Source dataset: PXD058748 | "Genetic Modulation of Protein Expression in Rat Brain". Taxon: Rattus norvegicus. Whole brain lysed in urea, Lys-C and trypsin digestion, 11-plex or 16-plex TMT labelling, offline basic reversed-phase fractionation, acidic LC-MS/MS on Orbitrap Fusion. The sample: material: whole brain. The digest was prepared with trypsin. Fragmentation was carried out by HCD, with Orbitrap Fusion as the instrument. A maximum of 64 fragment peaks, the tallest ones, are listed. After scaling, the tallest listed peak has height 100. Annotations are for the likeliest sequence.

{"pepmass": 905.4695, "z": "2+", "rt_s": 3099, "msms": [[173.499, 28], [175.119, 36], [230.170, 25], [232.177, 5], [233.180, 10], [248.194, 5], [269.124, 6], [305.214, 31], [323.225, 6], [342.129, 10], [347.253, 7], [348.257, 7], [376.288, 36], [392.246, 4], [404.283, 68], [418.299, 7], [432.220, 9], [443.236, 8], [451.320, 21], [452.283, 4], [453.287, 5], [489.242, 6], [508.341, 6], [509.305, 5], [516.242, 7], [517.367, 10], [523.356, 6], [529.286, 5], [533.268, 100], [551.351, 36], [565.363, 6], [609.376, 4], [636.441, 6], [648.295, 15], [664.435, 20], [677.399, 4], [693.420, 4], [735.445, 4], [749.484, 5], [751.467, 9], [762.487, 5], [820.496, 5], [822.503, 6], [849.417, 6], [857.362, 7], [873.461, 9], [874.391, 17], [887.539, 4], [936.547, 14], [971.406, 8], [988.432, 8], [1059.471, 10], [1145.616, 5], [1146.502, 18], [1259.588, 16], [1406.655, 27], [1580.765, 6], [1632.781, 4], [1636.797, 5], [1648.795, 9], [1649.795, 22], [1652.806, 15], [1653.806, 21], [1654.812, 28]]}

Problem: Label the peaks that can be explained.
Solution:
y1: 175.119
y4: 432.220
y5: 533.268
y6: 648.295
y8: 874.391
y9: 988.432
y10: 1059.471
y11: 1146.502
y12: 1259.588
y13: 1406.655
b1: 404.283
b2: 551.351
b3: 664.435
b4: 751.467
b5: 822.503
b6: 936.547
y5-NH3: 516.242
y8-NH3: 857.362
y9-NH3: 971.406
b8-NH3: 1145.616
a1: 376.288
a2: 523.356
a3: 636.441
int(PED): 342.129
intact tag: 305.214

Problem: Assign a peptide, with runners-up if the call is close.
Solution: [+304.2071]-VFISANPEDTGAER
ID confidence: high